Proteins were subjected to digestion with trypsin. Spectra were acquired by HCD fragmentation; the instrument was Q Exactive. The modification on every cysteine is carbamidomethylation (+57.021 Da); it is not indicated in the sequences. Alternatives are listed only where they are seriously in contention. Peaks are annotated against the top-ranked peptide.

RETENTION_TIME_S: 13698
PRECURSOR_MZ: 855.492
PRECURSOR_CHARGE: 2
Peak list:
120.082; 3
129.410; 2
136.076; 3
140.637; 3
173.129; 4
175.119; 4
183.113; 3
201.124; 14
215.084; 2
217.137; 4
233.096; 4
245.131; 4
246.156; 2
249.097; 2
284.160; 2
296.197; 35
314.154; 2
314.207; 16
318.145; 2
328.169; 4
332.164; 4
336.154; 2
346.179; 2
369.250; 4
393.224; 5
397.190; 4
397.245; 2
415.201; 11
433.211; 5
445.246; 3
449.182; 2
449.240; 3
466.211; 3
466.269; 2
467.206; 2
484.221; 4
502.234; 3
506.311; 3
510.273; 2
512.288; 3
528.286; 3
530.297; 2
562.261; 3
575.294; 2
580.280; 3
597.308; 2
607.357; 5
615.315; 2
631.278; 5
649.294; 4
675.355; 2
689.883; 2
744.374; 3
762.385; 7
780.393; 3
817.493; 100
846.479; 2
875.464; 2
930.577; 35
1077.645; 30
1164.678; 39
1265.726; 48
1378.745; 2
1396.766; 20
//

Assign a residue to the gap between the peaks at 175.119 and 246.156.
Gap 71.037: alanine (A), residue mass 71.037.

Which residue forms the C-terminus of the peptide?
Arginine (R).

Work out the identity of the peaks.
120.082 [imm F] | 173.129 [a2+] | 175.119 [y1+] | 183.113 [b2-H2O+] | 201.124 [b2+] | 215.084 [int. MT-H2O] | 217.137 [int. IM-CO] | 233.096 [int. MT] | 245.131 [int. IM] | 246.156 [y2+] | 296.197 [b3-H2O+] | 314.154 [int. SIM-H2O] | 314.207 [b3+] | 318.145 [int. TSF-H2O] | 328.169 [int. IMT-H2O] | 332.164 [int. SIM] | 336.154 [int. TSF] | 346.179 [int. IMT] | 393.224 [y3+] | 433.211 [int. SIMT] | 445.246 [b4+] | 449.240 [int. TSFL] | 506.311 [y4+] | 528.286 [b5-H2O+] | 607.357 [y5+] | 615.315 [b6-H2O+] | 689.883 [y12-H2O++] | 762.385 [b7-H2O+] | 780.393 [b7+] | 817.493 [y7+] | 846.479 [parent-H2O++] | 875.464 [b8-H2O+] | 930.577 [y8+] | 1077.645 [y9+] | 1164.678 [y10+] | 1265.726 [y11+] | 1378.745 [y12-H2O+] | 1396.766 [y12+]

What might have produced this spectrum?
ISIMTSFLPITLFAR
ID confidence: 0.99

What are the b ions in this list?
b2, b3, b4 and b7.

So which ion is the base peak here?
m/z 817.493 is identified as y7+, representing the last 7 residues (PITLFAR), charge 1+.